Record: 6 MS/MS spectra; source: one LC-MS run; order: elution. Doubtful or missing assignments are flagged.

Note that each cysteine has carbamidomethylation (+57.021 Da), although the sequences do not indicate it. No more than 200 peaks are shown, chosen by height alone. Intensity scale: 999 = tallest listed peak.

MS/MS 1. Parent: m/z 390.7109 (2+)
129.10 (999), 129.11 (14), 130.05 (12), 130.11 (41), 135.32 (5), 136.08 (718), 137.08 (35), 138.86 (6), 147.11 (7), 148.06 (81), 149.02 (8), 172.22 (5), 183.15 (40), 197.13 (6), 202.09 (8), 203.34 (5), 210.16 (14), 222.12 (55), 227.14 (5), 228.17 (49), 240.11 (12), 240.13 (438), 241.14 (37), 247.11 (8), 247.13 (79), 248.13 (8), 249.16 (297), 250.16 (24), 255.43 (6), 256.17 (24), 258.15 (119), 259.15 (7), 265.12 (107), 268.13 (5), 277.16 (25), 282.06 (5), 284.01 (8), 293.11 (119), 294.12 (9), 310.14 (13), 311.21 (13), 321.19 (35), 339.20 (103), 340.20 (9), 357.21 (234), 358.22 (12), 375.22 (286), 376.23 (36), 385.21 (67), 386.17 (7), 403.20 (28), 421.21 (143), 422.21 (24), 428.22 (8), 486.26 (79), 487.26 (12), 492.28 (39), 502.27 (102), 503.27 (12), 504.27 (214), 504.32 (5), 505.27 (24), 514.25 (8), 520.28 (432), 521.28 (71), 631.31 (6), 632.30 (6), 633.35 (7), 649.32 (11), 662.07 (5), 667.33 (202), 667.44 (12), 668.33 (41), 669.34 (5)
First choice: no peptide assigned

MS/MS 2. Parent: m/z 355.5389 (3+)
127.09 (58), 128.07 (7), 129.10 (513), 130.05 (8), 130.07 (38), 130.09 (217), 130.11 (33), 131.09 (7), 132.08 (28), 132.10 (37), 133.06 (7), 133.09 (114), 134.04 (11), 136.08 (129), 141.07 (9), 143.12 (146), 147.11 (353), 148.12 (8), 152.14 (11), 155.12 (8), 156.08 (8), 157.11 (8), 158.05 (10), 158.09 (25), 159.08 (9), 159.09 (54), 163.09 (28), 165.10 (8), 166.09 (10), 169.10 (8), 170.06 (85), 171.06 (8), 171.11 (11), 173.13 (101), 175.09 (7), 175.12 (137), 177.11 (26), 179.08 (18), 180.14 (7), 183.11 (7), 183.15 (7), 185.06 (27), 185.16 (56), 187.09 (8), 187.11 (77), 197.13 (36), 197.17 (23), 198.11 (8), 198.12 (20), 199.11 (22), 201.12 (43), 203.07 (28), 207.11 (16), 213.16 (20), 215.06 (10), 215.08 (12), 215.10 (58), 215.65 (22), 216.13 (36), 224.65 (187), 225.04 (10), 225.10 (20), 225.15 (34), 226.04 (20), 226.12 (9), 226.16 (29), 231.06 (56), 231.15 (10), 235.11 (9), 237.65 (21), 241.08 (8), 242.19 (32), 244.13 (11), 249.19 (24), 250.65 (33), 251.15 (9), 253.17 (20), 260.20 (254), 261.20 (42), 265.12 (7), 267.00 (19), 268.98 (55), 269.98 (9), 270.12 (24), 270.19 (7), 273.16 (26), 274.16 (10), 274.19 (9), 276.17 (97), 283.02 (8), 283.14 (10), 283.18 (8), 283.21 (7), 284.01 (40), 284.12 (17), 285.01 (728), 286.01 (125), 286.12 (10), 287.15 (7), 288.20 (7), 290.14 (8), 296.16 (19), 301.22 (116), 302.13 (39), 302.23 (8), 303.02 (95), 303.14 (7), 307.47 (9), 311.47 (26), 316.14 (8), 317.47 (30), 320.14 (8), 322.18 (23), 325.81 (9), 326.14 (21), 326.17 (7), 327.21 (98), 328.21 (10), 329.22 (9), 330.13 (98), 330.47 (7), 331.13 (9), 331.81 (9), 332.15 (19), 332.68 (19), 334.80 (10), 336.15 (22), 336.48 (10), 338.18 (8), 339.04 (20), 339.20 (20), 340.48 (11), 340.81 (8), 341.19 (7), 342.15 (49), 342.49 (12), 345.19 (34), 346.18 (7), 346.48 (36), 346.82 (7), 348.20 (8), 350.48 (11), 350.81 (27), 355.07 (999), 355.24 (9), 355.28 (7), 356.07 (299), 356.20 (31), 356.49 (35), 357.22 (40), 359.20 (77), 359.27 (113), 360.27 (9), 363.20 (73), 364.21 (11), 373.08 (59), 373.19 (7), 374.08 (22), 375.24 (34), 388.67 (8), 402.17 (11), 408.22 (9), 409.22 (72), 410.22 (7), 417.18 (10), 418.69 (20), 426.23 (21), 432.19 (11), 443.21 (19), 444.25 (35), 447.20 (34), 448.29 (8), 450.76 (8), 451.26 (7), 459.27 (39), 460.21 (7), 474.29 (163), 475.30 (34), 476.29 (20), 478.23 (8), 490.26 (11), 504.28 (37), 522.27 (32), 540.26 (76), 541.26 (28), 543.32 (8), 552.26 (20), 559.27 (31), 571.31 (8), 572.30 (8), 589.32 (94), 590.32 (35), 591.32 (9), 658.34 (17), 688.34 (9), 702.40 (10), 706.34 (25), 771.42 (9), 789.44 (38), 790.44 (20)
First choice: FKSLDDVIK
Estimated confidence: high, 99%
Labelled peaks: 129.10 = y1-H2O, 147.11 = y1, 260.20 = y2, 130.09 = y1-NH3, 474.29 = y4, 359.27 = y3, 330.13 = int. DDV, 276.17 = b2, 589.32 = y5, 363.20 = b3, 261.20 = y2 isotope, 459.27 = y8 2+, 789.44 = y7, 590.32 = y5 isotope, 444.25 = int. KSLD, 345.19 = b3-H2O, 475.30 = y4 isotope, 242.19 = y2-H2O, 706.34 = b6, 790.44 = y7 isotope, 476.29 = b4, 443.21 = int. LDDV, 296.16 = b5 2+, 364.21 = b3 isotope, 702.40 = y6, 771.42 = y7-H2O, 360.27 = y3 isotope, 329.22 = int. KSL, 331.13 = int. DDV isotope, 688.34 = b6-H2O, 591.32 = y5 2nd isotope, 450.76 = y8-NH3 2+, 448.29 = a4, 148.12 = y1 isotope, 571.31 = y5-H2O, 572.30 = y5-NH3, 180.14 = y3 2+, 131.09 = y1-NH3 isotope, 451.26 = y8-NH3 2+ isotope

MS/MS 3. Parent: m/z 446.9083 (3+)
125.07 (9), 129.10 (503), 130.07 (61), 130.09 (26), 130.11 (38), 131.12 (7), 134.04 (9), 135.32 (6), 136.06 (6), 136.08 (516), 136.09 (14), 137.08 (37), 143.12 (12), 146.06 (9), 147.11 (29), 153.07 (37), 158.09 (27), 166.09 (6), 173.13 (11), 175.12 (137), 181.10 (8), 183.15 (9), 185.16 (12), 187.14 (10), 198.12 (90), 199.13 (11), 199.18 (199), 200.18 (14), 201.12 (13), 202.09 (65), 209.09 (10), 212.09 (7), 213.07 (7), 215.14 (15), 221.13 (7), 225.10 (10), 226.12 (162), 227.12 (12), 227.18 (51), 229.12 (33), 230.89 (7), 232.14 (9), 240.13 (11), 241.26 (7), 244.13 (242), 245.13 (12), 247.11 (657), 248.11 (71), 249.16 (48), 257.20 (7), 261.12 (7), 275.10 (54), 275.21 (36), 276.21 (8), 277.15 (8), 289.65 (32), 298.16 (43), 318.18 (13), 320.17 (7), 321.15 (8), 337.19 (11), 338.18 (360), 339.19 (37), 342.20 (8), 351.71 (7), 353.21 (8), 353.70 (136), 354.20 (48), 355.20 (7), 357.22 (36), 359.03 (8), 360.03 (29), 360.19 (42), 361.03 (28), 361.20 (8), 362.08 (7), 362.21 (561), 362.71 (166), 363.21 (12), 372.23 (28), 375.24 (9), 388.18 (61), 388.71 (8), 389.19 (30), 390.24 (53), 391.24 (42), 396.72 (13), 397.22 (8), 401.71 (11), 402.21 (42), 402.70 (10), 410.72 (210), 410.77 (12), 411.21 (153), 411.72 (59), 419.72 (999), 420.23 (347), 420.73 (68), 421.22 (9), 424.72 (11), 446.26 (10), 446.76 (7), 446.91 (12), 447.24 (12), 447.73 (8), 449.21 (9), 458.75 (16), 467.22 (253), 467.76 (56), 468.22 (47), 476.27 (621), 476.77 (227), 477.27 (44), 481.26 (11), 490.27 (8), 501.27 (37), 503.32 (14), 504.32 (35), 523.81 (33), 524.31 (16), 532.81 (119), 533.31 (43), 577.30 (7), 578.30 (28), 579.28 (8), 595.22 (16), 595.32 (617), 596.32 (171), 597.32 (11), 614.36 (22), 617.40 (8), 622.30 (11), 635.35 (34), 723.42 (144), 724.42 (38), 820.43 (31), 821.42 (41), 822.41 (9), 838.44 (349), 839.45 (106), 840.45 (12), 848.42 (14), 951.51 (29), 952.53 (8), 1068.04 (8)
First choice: [Gln->pyro-Glu]-QYLLDKKEYR
Estimated confidence: high, 99%
Labelled peaks: 419.72 = y6 2+, 247.11 = a2, 476.27 = y7 2+, 595.32 = y4, 362.21 = y5 2+, 136.08 = imm(Y), 338.18 = y2, 838.44 = y6, 420.23 = y6 2+ isotope, 244.13 = int. DK, 476.77 = y7 2+ isotope, 410.72 = y6-H2O 2+, 199.18 = int. LL-CO, 596.32 = y4 isotope, 362.71 = y5 2+ isotope, 411.21 = y6-NH3 2+, 723.42 = y5, 175.12 = y1, 353.70 = y5-NH3 2+, 532.81 = y8 2+, 839.45 = y6 isotope, 248.11 = a2 isotope, 420.73 = y6 2+ 2nd isotope, 388.18 = b3, 411.72 = y6-NH3 2+ isotope, 275.10 = b2, 390.24 = int. YLL, 227.18 = int. LL, 354.20 = y5-NH3 2+ isotope, 249.16 = int. YL-CO, 477.27 = y7 2+ 2nd isotope, 533.31 = y8 2+ isotope, 298.16 = y4 2+, 360.19 = a3, 821.42 = y6-NH3, 724.42 = y5 isotope, 501.27 = b4, 339.19 = y2 isotope, 137.08 = imm(Y) isotope, 357.22 = int. LDK, 229.12 = int. LD, 523.81 = y8-H2O 2+, 289.65 = y4-NH3 2+, 820.43 = y6-H2O, 389.19 = b3 isotope, 578.30 = y4-NH3, 372.23 = int. DKK, 158.09 = y1-NH3, 524.31 = y8-H2O 2+ isotope, 200.18 = int. LL-CO isotope, 201.12 = int. LD-CO, 245.13 = int. DK isotope, 363.21 = y5 2+ 2nd isotope, 446.91 = parent 3+, 840.45 = y6 2nd isotope, 597.32 = y4 2nd isotope, 449.21 = y3-H2O, 321.15 = y2-NH3, 353.21 = y5-H2O 2+, 277.15 = int. YL, 342.20 = int. LLD, 361.20 = a3 isotope, 320.17 = y2-H2O, 257.20 = int. KK

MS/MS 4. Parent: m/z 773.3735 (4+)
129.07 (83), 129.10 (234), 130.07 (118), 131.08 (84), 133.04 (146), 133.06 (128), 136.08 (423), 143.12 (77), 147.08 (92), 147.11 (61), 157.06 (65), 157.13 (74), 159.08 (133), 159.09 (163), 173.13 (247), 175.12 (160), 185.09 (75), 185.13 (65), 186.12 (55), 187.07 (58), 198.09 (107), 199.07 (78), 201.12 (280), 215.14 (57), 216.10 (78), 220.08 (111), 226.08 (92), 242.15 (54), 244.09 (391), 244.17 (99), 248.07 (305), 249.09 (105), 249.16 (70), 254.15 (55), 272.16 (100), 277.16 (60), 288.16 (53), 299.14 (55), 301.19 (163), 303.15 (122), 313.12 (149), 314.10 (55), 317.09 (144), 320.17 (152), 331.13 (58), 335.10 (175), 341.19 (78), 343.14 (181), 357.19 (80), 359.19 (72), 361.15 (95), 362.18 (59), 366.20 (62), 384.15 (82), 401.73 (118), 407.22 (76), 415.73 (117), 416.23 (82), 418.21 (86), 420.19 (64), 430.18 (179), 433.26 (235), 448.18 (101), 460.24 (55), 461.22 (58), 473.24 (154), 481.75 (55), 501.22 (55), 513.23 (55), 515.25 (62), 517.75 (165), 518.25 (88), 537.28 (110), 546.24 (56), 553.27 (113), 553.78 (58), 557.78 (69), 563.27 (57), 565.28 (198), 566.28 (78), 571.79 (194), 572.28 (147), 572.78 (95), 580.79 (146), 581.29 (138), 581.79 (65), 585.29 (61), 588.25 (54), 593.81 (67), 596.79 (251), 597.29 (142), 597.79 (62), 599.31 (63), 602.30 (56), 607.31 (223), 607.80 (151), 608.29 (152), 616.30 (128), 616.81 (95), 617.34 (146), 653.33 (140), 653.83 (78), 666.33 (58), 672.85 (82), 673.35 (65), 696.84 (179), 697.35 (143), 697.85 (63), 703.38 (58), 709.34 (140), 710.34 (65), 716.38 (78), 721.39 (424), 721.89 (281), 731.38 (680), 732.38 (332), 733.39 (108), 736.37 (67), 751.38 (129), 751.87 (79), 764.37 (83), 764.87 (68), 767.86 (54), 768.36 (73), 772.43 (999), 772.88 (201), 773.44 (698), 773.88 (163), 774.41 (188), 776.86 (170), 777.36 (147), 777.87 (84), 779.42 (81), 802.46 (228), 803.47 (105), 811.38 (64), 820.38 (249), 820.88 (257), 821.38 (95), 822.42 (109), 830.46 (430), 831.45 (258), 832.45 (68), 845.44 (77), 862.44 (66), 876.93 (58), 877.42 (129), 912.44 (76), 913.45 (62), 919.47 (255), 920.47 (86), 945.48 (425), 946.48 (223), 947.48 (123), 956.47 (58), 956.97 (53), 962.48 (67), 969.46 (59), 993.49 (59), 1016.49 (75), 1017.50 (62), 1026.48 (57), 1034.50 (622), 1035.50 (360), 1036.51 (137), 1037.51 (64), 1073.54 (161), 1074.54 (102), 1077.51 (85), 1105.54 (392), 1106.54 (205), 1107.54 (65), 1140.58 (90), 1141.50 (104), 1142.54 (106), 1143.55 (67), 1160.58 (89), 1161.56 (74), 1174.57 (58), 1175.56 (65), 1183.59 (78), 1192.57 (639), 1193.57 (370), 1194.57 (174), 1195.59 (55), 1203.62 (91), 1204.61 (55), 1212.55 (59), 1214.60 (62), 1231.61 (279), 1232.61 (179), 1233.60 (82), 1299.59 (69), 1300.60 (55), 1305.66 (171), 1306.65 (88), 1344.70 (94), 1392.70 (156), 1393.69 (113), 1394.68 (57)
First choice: YRLPSNVDQSALSCSLSADGM[Oxidation]LTFCGPK
Estimated confidence: fairly high, 90%
Labelled peaks: 731.38 = b6, 830.46 = b7, 945.48 = b8, 136.08 = imm(Y), 244.09 = int. ADG, 732.38 = b6 isotope, 1231.61 = b11, 831.45 = b7 isotope, 433.26 = b3, 129.10 = y1-H2O, 802.46 = a7, 607.31 = b11-H2O 2+, 946.48 = b8 isotope, 571.79 = b10-H2O 2+, 343.14 = int. LSC-H2O, 1232.61 = b11 isotope, 335.10 = int. SCS, 301.19 = y3, 1073.54 = b9, 473.24 = b8 2+, 608.29 = y5, 320.17 = b2, 313.12 = int. DQS-H2O, 572.28 = b10-H2O 2+ isotope, 133.04 = imm(C(cam)), 617.34 = b5, 580.79 = b10 2+, 317.09 = int. SCS-H2O, 709.34 = y6, 581.29 = b10 2+ isotope, 616.30 = b11 2+, 947.48 = b8 2nd isotope, 303.15 = b2-NH3, 415.73 = b7 2+, 537.28 = b9 2+, 822.42 = y7, 733.39 = b6 2nd isotope, 803.47 = a7 isotope, 1141.50 = y10, 1074.54 = b9 isotope, 448.18 = int. LSCS, 272.16 = int. SAL, 244.17 = y2, 616.81 = b11 2+ isotope, 361.15 = int. LSC, 572.78 = b10-H2O 2+ 2nd isotope, 1344.70 = b12, 1203.62 = a11, 1160.58 = b10, 1077.51 = y10-CH4SO, 416.23 = b7 2+ isotope, 672.85 = b12 2+, 407.22 = b7-NH3 2+, 359.19 = int. SALS, 832.45 = b7 2nd isotope, 581.79 = b10 2+ 2nd isotope, 673.35 = b12 2+ isotope, 710.34 = y6 isotope, 366.20 = b6 2+, 147.11 = y1, 969.46 = y8, 362.18 = int. M[Oxidation]LT, 461.22 = y4, 331.13 = int. DQS, 1026.48 = y9, 254.15 = int. SAL-H2O, 1204.61 = a11 isotope, 299.14 = int. PSN, 513.23 = int. PSNVD, 288.16 = int. SLS

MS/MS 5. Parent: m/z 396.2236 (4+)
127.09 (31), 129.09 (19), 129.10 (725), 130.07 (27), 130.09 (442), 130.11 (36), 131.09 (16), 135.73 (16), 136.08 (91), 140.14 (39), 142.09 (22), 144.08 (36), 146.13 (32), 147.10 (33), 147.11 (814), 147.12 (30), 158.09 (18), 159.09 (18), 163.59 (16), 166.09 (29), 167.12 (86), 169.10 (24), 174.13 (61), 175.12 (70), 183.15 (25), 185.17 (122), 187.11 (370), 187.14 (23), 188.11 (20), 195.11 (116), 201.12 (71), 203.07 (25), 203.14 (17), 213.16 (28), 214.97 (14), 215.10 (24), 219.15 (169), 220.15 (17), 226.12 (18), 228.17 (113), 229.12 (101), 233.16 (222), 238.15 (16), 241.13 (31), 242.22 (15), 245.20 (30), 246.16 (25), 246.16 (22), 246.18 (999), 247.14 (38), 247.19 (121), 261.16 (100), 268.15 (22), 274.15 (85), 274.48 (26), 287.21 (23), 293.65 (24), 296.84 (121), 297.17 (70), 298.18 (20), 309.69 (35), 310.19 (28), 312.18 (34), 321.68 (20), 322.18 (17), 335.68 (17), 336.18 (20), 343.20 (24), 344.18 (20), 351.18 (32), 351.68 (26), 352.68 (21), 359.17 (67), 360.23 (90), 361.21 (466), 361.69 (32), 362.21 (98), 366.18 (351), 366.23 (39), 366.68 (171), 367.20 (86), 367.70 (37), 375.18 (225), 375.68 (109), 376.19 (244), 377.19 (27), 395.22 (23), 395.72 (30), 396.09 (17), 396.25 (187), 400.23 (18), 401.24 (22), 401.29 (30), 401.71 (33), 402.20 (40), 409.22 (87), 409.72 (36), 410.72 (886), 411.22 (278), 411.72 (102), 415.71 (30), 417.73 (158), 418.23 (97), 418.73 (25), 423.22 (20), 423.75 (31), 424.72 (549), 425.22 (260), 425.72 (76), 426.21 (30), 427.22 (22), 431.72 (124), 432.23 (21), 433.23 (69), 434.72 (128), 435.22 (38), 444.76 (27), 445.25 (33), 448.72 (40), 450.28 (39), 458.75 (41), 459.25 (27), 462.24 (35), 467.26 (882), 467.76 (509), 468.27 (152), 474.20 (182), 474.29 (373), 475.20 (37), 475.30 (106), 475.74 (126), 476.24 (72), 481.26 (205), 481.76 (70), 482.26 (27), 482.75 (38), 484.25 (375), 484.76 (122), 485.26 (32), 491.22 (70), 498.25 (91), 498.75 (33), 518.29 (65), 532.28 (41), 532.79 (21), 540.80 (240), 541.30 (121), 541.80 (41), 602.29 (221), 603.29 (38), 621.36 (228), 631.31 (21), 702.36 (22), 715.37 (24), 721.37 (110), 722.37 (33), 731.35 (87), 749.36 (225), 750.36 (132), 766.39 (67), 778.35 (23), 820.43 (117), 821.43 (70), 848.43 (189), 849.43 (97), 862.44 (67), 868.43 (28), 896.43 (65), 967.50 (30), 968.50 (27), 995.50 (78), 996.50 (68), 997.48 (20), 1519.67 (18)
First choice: SDRDKFVIFLDVK
Estimated confidence: high, 99%
Labelled peaks: 246.18 = y2, 147.11 = y1, 129.10 = y1-H2O, 424.72 = b7 2+, 130.09 = y1-NH3, 474.29 = y4, 187.11 = int. DV-CO, 366.18 = b6-H2O 2+, 425.22 = b7 2+ isotope, 376.19 = int. FLD, 621.36 = y5, 749.36 = b6, 375.18 = b6 2+, 233.16 = int. IF-CO, 602.29 = b5, 481.26 = b8 2+, 848.43 = b7, 474.20 = b4, 366.68 = b6-H2O 2+ isotope, 219.15 = int. FV-CO, 750.36 = b6 isotope, 185.17 = int. VI-CO, 247.19 = y2 isotope, 820.43 = a7, 228.17 = y2-H2O, 721.37 = a6, 375.68 = b6 2+ isotope, 475.30 = y4 isotope, 229.12 = int. LD, 261.16 = int. IF, 849.43 = b7 isotope, 360.23 = int. FVI, 731.35 = b6-H2O, 425.72 = b7 2+ 2nd isotope, 201.12 = int. LD-CO, 481.76 = b8 2+ isotope, 821.43 = a7 isotope, 359.17 = b3, 603.29 = b5 isotope, 247.14 = int. FV, 475.20 = b4 isotope, 130.11 = y1-H2O isotope, 722.37 = a6 isotope, 415.71 = b7-H2O 2+, 213.16 = int. VI, 482.26 = b8 2+ 2nd isotope, 203.07 = b2, 343.20 = y3-H2O, 215.10 = int. DV, 344.18 = y3-NH3, 188.11 = int. DV-CO isotope, 400.23 = int. RDK, 220.15 = int. FV-CO isotope, 131.09 = y1-NH3 isotope

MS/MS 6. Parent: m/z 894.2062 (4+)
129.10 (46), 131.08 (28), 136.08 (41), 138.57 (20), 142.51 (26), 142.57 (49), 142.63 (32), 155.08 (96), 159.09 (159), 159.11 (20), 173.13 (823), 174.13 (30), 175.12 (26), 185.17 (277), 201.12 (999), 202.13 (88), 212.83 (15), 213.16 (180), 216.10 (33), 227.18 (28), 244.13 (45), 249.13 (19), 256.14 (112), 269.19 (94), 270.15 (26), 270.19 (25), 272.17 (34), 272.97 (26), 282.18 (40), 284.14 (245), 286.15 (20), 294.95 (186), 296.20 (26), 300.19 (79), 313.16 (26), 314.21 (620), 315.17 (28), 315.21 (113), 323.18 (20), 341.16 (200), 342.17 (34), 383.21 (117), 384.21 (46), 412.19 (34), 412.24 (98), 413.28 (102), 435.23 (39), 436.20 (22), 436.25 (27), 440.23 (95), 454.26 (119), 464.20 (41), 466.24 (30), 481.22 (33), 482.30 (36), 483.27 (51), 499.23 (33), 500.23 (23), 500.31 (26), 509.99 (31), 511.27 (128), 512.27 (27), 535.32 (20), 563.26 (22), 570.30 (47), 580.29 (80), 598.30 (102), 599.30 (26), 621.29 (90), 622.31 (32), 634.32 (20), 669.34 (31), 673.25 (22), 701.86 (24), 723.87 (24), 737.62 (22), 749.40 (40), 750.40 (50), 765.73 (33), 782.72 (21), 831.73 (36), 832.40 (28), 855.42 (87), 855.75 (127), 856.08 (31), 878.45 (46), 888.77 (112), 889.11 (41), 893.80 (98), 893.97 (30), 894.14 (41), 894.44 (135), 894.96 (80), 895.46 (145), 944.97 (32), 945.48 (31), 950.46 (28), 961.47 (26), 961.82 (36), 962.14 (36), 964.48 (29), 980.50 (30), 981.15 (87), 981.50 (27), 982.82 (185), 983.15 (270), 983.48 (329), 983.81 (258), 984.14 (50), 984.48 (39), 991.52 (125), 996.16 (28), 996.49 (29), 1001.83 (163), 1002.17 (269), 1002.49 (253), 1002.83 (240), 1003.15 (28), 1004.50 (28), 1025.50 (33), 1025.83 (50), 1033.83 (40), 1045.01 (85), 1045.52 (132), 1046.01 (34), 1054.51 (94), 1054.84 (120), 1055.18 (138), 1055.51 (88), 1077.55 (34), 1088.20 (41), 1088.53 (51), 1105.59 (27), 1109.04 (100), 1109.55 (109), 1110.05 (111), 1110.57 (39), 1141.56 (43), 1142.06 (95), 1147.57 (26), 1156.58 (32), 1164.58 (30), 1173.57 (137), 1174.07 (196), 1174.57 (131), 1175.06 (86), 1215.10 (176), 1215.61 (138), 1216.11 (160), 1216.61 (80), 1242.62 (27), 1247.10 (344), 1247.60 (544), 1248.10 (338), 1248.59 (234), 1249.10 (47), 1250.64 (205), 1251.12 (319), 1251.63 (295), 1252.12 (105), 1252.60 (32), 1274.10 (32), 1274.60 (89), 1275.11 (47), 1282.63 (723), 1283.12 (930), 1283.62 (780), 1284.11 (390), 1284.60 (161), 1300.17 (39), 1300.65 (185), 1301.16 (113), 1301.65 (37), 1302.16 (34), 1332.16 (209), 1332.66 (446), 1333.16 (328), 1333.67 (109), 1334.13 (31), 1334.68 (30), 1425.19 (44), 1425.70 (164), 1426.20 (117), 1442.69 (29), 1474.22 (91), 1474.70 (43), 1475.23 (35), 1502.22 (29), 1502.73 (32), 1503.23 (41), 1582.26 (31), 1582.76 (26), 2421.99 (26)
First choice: SIIVSAGPWVAFEQSNFRGEM[Oxidation]FILEKGEYPR
Estimated confidence: high, 99%
Labelled peaks: 201.12 = b2, 1283.12 = y21 2+ isotope, 173.13 = a2, 1283.62 = y21 2+ 2nd isotope, 1282.63 = y21 2+, 314.21 = b3, 1247.60 = y20 2+ isotope, 1332.66 = y22 2+ isotope, 1284.11 = y21 2+ 3rd isotope, 1247.10 = y20 2+, 1248.10 = y20 2+ 2nd isotope, 983.48 = y24 3+ 2nd isotope, 1333.16 = y22 2+ 2nd isotope, 185.17 = int. IV-CO, 983.15 = y24 3+ isotope, 1002.17 = y25 3+ isotope, 284.14 = int. PW, 1248.59 = y20 2+ 3rd isotope, 1332.16 = y22 2+, 1174.07 = y19 2+ isotope, 982.82 = y24 3+, 213.16 = int. IV, 1215.10 = y20-CH4SO 2+, 1001.83 = y25 3+, 1216.11 = y20-CH4SO 2+ 2nd isotope, 159.09 = imm(W), 1215.61 = y20-CH4SO 2+ isotope, 1055.18 = y27 3+ 2nd isotope, 1173.57 = y19 2+, 1045.52 = y17 2+ isotope, 1174.57 = y19 2+ 2nd isotope, 991.52 = y8, 1054.84 = y27 3+ isotope, 383.21 = int. PWV, 315.21 = b3 isotope, 256.14 = int. PW-CO, 1110.05 = y18 2+ 2nd isotope, 1333.67 = y22 2+ 3rd isotope, 1109.55 = y18 2+ isotope, 413.28 = b4, 1109.04 = y18 2+, 155.08 = int. GP, 440.23 = int. GPWV, 1054.51 = y27 3+, 621.29 = y5, 1274.60 = y21-NH3 2+ isotope, 1055.51 = y27 3+ 3rd isotope, 202.13 = b2 isotope, 855.42 = y21 3+, 1175.06 = y19 2+ 3rd isotope, 1045.01 = y17 2+, 1216.61 = y20-CH4SO 2+ 3rd isotope, 300.19 = int. IVS, 1025.83 = y26 3+ isotope, 1275.11 = y21-NH3 2+ 2nd isotope, 878.45 = y7, 1425.19 = y23 2+, 136.08 = imm(Y), 1503.23 = y25 2+ 2nd isotope, 749.40 = y6, 282.18 = int. IVS-H2O, 435.23 = y3, 831.73 = y20 3+, 482.30 = b5-H2O, 272.17 = y2, 1046.01 = y17 2+ 2nd isotope, 1025.50 = y26 3+, 216.10 = int. QS, 1502.73 = y25 2+ isotope, 1274.10 = y21-NH3 2+, 174.13 = a2 isotope, 1164.58 = y19-H2O 2+, 1502.22 = y25 2+, 950.46 = y23 3+, 227.18 = int. II, 315.17 = int. EKG, 500.31 = b5, 296.20 = b3-H2O, 175.12 = y1, 782.72 = y19 3+

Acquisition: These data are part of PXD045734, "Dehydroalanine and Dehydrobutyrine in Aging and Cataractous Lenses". The sample was obtained from Homo sapiens. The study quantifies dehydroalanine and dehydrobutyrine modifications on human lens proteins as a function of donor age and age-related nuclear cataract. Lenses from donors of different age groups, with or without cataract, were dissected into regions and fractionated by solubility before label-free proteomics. Peptides were produced with trypsin as the protease. Which instrument and fragmentation? Q Exactive and HCD.